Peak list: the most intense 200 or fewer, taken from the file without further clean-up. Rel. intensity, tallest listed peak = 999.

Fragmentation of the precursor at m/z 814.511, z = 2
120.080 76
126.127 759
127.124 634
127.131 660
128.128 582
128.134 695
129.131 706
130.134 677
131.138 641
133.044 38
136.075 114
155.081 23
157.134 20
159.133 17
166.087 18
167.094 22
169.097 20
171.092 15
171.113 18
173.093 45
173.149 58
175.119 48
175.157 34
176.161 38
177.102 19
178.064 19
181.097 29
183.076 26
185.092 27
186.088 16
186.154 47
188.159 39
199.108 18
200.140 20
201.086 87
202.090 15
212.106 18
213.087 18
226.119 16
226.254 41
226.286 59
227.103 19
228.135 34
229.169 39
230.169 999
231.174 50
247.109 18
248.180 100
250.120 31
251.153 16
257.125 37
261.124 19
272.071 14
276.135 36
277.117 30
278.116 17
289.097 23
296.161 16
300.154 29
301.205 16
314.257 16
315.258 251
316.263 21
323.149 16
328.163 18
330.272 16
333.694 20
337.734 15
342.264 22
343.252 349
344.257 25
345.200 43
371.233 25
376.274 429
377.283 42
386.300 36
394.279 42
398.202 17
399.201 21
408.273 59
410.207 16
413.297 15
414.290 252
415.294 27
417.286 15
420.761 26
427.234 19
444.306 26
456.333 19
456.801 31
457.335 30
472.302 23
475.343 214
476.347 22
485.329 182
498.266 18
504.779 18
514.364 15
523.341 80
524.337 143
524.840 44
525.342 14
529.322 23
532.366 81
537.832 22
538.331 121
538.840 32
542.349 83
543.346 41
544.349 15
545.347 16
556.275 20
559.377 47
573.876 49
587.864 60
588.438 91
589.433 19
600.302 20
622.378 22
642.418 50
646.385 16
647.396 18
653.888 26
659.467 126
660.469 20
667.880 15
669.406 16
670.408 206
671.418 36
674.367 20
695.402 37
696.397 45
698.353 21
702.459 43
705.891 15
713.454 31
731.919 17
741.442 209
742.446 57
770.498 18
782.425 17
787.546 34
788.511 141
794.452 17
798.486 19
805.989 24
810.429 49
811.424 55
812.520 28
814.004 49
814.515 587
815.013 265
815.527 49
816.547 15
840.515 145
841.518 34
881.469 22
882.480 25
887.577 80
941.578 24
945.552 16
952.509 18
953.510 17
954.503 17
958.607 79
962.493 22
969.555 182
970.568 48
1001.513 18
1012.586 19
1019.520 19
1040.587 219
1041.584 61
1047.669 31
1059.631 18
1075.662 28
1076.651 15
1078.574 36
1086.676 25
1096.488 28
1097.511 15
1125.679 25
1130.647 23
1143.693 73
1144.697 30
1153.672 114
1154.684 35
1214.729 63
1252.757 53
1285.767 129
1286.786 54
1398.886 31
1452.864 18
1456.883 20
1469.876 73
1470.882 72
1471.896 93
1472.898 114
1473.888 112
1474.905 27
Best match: (tmt)-IAAGQAVEAIVK(tmt) (99%)
Mods: a TMT 6/10/11-plex tag on the N-terminus and a TMT 6/10/11-plex tag on K12 | Chemical formula: C68[13C]8H132N16[15N]2O20 | Monoisotopic mass: 1627.0074 Da | Explained intensity: 73% | Bond coverage: 11 of 11 | Protein: TATA-binding protein-associated factor 172 (BTAF1, O14981) | Measured neutral mass: 1627.007 Da
Ion assignments:
230.169,cleaved tag
126.127,reporter ion
129.131,reporter ion
128.134,reporter ion
130.134,reporter ion
127.131,reporter ion
131.138,reporter ion
127.124,reporter ion
814.515,precursor++
128.128,reporter ion
376.274,y1
343.252,b1
815.013,precursor++ M+1
414.290,b2
315.258,a1
1040.587,b9
475.343,y2
741.442,b6
670.408,b5
485.329,b3
969.555,b8
840.515,b7
524.337,b4-H2O
788.511,y5
1285.767,y11
659.467,y4
1153.672,b10
588.438,y3
201.086,int EA
542.349,b4
887.577,y6
958.607,y7
1143.693,y9
1214.729,y10
1041.584,b9 M+1
742.446,b6 M+1
1252.757,b11
231.174,cleaved tag M+1
173.093,int EA-CO
257.125,int AGQ
386.300,a2
1154.684,b10 M+1
841.518,b7 M+1
713.454,a6
457.335,a3
1144.697,y9 M+1
300.154,int AVE
812.520,a7
415.294,b2 M+1
183.076,int EA-H2O
1125.679,y9-H2O
1086.676,y8
344.257,b1 M+1
941.578,y7-NH3
805.989,precursor-NH3++
476.347,y2 M+1
316.263,a1 M+1
660.469,y4 M+1
328.163,int AAGQ
770.498,y5-H2O
171.113,int AV
186.088,int GQ
202.090,int EA M+1
525.342,b4-H2O M+1

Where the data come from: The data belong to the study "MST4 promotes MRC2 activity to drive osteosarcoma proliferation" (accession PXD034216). The sample is from Homo sapiens. Sample conditions: strain: SaOS-2; material: osteosarcoma cells; tmt mix: MST4 overexpression and empty vector control, three replicates each. The protease used was trypsin. Instrument: Orbitrap Fusion, HCD.